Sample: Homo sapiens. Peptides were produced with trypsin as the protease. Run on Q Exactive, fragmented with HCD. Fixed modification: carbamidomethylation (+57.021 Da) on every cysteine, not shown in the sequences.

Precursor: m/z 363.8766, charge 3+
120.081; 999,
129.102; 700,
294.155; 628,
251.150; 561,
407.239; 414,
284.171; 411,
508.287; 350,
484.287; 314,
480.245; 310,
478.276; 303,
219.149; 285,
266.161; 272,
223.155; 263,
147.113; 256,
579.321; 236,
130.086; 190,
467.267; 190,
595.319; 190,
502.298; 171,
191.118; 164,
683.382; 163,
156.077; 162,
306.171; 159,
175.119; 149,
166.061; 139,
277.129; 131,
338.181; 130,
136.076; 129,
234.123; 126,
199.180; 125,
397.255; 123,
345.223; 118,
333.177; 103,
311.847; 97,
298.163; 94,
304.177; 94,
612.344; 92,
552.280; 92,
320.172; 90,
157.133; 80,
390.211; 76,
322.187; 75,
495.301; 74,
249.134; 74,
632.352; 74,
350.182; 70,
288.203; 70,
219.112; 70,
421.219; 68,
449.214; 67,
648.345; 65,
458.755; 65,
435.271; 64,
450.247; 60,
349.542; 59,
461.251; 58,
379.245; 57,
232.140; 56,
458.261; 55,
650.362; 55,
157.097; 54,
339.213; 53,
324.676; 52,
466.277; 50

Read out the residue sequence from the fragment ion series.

The precursor ion (m/z 363.8766, charge 3+) has a neutral mass of 1088.608 Da.

y series, read from the C-terminus, starting from water plus a proton (19.018):
y1 147.113: +128.095 = K
y2 284.171: +137.058 = H
y3 397.255: +113.084 = L/I
y4 484.287: +87.032 = S
y5 612.344: +128.057 = Q
y6 683.382: +71.038 = A
Last y -> MH+ (whole peptide): 406.23 = a stretch that the mass alone does not identify

b ladder, starting at 1.007 for a proton, read from the N-terminus:
b 157.097: +156.090 = maybe R, or G + V; order not shown
b 294.155: +137.058 = H
b 407.239: +113.084 = L/I
b 478.276: +71.037 = A

The steps fix [gap 156.090]HLAQSLHK, where a mass stands for residues that they leave open. Each L may be isoleucine.

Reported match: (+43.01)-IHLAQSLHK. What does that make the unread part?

156.090 = (+43.01)-I (calculated 156.090)
Total: 1088.609 Da calculated, 1088.608 Da from the precursor.

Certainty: very likely
Fragment matches: a1 (129.102) | y1-NH3 (130.086) | y1 (147.113) | b1 (157.097) | internal HL-CO (223.155) | internal HL (251.150) | a2 (266.161) | y2 (284.171) | b2 (294.155) | y5-NH3 2+ (298.163) | y8 3+ (311.847) | internal HLA (322.187) | b6-H2O 2+ (338.181) | a3 (379.245) | y3 (397.255) | b3 (407.239) | internal HLAQ (450.247) | y8-H2O 2+ (458.261) | y8-NH3 2+ (458.755) | y4-H2O (466.277) | y8 2+ (467.267) | b4 (478.276) | y4 (484.287) | y5-NH3 (595.319) | y5 (612.344) | y6 (683.382)